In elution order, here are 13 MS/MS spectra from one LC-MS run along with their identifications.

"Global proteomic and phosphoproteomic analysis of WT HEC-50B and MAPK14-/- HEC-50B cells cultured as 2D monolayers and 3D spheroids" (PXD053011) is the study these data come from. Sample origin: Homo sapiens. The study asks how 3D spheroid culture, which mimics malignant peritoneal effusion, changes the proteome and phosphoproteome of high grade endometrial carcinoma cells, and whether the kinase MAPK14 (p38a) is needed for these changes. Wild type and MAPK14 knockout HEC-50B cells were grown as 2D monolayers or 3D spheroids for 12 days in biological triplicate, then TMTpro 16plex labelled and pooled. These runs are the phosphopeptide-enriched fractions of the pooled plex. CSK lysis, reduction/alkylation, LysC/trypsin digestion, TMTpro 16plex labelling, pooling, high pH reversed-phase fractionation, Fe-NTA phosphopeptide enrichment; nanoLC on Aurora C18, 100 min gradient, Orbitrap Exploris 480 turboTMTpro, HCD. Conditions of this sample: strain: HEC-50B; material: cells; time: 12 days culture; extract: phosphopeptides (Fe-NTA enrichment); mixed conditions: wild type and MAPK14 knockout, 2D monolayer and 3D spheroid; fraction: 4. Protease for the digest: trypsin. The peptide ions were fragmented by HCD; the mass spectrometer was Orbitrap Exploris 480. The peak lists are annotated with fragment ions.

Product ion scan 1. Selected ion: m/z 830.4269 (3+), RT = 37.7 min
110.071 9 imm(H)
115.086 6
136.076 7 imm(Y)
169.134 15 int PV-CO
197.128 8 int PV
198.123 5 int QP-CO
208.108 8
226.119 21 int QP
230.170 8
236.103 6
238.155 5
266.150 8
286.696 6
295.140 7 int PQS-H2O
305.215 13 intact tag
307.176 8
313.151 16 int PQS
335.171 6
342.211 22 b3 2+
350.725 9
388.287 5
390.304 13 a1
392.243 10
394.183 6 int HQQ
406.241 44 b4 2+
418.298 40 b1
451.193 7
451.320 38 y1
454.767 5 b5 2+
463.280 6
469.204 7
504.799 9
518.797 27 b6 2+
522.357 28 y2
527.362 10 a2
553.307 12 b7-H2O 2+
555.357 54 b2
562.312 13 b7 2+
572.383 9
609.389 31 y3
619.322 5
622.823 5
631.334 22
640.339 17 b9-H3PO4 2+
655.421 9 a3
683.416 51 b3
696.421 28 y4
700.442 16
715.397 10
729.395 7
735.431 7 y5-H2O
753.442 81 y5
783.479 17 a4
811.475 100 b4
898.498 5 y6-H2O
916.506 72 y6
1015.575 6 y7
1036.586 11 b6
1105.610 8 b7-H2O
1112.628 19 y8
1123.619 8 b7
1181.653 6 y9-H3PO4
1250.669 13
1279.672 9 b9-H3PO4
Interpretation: (+304.21)-IHQQPQSSS(+79.97)PVYGSSAK(+304.21) - 0.90; else (+304.21)-IHQQPQSS(+79.97)SPVYGSSAK(+304.21) - 0.10

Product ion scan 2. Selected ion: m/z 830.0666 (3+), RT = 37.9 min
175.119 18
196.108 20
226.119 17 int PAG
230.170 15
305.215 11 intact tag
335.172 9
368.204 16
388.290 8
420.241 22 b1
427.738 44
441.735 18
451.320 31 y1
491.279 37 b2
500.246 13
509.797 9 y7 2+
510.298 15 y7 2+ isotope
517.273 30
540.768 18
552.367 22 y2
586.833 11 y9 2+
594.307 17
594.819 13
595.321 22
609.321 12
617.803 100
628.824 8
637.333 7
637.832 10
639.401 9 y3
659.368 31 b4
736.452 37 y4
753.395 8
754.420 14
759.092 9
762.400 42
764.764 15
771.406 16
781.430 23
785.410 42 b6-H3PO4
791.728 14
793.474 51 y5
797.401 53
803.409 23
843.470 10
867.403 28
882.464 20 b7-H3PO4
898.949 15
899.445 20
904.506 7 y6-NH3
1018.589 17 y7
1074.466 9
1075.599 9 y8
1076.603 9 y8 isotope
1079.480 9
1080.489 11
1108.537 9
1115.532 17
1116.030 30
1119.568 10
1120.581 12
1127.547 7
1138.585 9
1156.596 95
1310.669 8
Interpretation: (+304.21)-DAPAGS(+79.97)PPAS(+79.97)PGPQGPSTK(+304.21) isolated at M+1 - 0.99

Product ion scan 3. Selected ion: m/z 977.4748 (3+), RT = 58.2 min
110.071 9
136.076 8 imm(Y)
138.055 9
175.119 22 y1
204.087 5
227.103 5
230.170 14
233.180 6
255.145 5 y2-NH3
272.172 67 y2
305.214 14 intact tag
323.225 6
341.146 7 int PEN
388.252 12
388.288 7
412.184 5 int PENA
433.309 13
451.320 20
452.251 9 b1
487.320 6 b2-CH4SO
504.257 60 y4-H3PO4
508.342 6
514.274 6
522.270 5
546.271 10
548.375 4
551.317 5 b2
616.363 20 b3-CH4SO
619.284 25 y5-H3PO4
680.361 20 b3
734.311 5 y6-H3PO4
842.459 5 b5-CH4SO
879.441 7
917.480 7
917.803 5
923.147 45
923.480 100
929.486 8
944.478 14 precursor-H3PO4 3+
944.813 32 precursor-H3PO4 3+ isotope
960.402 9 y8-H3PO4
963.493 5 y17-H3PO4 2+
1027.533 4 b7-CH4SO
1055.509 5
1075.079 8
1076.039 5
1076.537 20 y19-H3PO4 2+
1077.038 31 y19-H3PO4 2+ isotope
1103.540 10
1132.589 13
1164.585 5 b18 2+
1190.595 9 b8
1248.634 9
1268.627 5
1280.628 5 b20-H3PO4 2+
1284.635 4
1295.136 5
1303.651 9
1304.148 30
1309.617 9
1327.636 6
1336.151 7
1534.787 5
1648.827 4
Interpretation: (+304.21)-M(+15.99)VEPENAVTITPLRPEDDYS(+79.97)PR isolated at M+1 - 0.95

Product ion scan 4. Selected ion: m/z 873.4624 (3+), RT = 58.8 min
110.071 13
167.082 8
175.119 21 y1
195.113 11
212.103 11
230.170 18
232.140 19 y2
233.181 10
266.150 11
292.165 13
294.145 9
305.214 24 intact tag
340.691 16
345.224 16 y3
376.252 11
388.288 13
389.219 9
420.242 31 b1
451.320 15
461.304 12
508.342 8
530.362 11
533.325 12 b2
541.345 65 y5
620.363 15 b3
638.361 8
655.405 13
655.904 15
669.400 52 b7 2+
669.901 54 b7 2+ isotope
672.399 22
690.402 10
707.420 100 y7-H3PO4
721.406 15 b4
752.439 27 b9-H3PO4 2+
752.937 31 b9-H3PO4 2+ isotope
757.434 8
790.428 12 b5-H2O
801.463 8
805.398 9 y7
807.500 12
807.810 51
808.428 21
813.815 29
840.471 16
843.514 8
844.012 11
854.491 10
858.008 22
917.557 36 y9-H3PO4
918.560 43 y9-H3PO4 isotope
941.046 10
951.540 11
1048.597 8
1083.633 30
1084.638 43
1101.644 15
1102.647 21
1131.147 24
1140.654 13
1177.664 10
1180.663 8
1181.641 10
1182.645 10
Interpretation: (+304.21)-DLSTSPK(+304.21)PS(+79.97)PIPS(+79.97)PVLGR isolated at M+2 - 0.85; else (+304.21)-DLSTS(+79.97)PK(+304.21)PSPIPS(+79.97)PVLGR isolated at M+2 - 0.15

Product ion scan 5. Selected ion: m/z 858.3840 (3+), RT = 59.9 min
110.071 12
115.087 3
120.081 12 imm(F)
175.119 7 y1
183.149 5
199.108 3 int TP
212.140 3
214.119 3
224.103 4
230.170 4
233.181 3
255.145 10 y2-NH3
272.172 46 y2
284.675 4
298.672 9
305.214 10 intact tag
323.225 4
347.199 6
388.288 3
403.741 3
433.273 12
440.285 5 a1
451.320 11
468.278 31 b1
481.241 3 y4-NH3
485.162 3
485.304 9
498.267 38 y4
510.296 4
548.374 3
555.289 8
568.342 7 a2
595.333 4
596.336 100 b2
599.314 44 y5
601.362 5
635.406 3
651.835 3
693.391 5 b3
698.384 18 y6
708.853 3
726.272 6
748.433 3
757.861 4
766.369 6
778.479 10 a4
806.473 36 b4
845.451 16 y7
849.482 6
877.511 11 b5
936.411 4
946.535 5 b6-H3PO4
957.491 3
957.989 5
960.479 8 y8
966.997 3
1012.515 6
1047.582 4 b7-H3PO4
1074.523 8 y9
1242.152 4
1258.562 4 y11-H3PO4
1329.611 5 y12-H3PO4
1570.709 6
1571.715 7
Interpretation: (+304.21)-YQPLAS(+79.97)TAS(+79.97)DNDFVTPEPR isolated at M+1 - 0.85; else (+304.21)-YQPLAST(+79.97)AS(+79.97)DNDFVTPEPR isolated at M+1 - 0.10

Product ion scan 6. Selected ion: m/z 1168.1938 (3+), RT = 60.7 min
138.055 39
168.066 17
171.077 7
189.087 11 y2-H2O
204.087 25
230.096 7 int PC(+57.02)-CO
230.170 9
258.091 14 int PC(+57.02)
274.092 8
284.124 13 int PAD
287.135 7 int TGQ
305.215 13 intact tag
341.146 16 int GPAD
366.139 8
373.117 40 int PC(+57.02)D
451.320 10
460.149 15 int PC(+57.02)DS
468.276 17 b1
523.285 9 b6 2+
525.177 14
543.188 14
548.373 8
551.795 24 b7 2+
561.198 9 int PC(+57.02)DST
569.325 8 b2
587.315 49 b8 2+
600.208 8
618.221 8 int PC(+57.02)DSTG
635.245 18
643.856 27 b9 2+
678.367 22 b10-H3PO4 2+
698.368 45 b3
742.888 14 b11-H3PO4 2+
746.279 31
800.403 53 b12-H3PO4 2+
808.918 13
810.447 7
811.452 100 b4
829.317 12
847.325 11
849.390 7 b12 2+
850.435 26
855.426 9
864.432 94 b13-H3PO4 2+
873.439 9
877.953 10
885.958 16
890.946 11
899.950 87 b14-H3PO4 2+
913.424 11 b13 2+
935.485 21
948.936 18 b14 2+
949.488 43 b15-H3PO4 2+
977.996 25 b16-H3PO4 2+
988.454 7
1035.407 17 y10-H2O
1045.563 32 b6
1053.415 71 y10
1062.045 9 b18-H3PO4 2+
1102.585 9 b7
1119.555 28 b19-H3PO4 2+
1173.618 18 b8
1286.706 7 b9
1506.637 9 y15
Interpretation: (+304.21)-YTELPHGAIS(+79.97)EDQAVGPADIPC(+57.02)DSTGQTST isolated at M+1 - 0.99

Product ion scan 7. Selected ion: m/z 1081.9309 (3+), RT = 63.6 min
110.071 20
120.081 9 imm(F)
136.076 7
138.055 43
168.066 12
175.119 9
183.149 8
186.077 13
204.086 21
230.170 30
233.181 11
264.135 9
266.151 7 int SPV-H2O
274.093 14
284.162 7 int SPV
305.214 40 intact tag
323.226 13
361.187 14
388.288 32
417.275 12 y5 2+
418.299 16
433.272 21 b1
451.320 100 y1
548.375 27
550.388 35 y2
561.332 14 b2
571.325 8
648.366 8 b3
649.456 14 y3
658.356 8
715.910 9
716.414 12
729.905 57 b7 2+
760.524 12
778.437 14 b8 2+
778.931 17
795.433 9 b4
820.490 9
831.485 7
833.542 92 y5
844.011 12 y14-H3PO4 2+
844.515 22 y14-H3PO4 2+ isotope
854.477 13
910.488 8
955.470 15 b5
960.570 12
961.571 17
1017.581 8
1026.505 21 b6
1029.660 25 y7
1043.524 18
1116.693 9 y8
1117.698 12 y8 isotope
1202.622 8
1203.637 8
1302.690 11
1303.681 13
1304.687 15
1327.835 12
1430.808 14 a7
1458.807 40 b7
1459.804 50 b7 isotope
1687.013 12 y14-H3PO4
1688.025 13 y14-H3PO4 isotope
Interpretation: (+304.21)-QQSFC(+57.02)AK(+304.21)PPPS(+79.97)PLSPVPSVVK(+304.21) isolated at M+1 - 0.90; else (+304.21)-QQSFC(+57.02)AK(+304.21)PPPSPLS(+79.97)PVPSVVK(+304.21) isolated at M+1 - 0.05

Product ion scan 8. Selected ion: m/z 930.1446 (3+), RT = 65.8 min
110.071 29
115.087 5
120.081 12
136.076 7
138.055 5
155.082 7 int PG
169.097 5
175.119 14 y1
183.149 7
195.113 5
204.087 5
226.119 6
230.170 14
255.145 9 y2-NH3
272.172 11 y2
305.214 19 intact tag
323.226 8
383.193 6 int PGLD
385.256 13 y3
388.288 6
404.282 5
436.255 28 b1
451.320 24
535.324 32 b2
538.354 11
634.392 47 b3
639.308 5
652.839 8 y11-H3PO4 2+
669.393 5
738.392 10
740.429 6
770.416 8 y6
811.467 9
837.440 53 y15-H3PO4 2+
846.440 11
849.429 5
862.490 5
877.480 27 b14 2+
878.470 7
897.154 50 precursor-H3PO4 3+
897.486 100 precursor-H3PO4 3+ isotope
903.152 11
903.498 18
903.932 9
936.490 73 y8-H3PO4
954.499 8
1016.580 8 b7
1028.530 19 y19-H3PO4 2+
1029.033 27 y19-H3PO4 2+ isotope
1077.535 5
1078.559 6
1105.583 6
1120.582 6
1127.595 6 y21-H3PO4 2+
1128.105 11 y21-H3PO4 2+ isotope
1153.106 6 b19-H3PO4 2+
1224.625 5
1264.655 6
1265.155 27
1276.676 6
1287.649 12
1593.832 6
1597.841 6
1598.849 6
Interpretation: (+304.21)-MVVPGLDGAQIPRDPS(+79.97)QQELPR isolated at M+1 - 0.90

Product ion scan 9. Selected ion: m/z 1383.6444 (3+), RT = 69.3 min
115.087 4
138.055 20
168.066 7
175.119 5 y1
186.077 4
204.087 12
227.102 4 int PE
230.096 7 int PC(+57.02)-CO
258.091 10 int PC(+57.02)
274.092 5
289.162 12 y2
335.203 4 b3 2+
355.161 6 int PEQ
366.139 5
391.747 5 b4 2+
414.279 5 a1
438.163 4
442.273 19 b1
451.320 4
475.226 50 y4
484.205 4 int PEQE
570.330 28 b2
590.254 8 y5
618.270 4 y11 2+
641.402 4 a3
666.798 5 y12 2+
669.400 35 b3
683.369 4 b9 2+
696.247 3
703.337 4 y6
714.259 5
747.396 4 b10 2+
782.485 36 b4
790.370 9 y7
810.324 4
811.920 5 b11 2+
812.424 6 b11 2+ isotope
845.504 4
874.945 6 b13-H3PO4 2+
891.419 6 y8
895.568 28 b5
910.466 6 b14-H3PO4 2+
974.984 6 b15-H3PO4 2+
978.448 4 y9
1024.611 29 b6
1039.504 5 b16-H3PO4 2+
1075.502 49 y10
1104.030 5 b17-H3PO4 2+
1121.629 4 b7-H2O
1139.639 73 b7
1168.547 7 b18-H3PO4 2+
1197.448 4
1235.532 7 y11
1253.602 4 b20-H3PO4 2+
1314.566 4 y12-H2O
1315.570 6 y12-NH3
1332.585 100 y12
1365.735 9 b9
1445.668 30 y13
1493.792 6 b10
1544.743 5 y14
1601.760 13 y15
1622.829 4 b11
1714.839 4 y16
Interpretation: (+304.21)-HQVLLEDPEQEGS(+79.97)AEEEELGVLPC(+57.02)PSTSLDGENR isolated at M+1 - 0.99

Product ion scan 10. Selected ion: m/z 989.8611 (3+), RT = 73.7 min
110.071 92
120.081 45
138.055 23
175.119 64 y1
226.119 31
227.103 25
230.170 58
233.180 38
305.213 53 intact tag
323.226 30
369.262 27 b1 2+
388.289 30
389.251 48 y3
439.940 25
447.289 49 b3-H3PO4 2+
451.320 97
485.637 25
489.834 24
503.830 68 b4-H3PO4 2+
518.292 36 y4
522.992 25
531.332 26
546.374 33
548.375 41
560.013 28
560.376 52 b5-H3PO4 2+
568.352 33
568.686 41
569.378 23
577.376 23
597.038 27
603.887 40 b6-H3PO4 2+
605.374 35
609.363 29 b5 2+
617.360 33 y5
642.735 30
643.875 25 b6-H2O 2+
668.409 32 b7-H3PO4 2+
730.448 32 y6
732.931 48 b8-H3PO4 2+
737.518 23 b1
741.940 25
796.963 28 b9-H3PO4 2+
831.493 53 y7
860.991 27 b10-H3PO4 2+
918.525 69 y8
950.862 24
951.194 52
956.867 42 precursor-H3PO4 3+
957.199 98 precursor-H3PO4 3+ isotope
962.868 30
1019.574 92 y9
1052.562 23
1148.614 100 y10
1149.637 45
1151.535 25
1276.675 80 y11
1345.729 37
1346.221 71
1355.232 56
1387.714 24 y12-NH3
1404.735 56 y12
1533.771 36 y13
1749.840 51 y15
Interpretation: (+304.21)-K(+304.21)SS(+79.97)LLSEEQQETSTLVETIR isolated at M+1 - 0.85; else (+304.21)-K(+304.21)S(+79.97)SLLSEEQQETSTLVETIR isolated at M+1 - 0.15

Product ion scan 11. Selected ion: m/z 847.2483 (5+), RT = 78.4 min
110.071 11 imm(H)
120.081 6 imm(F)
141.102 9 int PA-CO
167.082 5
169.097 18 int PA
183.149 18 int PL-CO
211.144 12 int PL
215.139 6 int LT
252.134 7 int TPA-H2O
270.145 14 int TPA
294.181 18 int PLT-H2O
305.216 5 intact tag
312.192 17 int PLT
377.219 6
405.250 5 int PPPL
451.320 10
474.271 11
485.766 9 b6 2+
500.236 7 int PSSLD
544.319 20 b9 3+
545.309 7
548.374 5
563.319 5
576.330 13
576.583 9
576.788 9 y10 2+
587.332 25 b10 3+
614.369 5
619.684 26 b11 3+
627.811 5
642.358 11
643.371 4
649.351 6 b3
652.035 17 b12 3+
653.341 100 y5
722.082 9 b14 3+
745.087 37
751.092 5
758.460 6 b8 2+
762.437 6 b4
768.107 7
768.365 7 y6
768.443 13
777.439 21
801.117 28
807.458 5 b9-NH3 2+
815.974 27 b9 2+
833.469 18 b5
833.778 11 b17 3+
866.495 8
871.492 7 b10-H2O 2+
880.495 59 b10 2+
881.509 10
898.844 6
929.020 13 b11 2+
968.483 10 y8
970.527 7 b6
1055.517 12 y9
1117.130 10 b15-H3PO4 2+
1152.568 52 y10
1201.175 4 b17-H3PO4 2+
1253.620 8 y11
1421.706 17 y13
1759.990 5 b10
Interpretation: (+304.21)-ESQLAHIK(+304.21)DEPPPLS(+79.97)PAPLTPATPSSLDPFFSR isolated at M+1 - 0.95

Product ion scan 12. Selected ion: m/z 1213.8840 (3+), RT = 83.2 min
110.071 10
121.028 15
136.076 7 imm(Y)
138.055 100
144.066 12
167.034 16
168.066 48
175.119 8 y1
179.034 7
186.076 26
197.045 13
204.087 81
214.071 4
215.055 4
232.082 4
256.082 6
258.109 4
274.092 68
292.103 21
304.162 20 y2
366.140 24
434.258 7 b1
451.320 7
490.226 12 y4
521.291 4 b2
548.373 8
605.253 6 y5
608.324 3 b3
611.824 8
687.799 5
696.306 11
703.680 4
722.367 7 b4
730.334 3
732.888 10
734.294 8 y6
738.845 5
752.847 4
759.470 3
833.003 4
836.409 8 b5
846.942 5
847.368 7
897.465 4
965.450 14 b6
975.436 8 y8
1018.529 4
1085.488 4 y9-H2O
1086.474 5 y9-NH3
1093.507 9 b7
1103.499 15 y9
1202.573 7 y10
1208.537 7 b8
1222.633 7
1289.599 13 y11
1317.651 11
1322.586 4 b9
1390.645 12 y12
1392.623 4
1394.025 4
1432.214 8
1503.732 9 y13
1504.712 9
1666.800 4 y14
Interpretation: (+304.21)-ESSNNEQDNS(+79.97)LLEQYLTSVQQLEDADER isolated at M+1 - 0.98

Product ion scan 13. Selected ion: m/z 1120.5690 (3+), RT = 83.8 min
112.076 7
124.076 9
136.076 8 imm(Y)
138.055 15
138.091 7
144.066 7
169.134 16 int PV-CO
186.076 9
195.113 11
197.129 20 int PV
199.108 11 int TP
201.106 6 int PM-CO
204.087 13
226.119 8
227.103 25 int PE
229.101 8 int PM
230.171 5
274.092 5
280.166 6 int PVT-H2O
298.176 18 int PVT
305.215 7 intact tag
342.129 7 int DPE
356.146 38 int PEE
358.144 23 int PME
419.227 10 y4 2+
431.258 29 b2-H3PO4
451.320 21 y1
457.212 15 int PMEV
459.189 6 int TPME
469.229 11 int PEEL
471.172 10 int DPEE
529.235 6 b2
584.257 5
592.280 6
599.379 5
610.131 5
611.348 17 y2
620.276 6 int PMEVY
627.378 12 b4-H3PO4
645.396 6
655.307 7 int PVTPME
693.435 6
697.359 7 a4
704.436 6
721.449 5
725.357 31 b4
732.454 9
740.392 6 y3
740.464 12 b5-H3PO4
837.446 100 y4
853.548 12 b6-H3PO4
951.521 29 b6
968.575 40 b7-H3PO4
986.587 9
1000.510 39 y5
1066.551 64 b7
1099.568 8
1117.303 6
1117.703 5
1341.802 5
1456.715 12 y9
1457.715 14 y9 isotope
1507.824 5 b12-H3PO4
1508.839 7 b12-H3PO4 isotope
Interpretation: (+304.21)-GS(+79.97)PVLLDPEELAPVTPMEVYPEC(+57.02)K(+304.21) isolated at M+1 - 0.99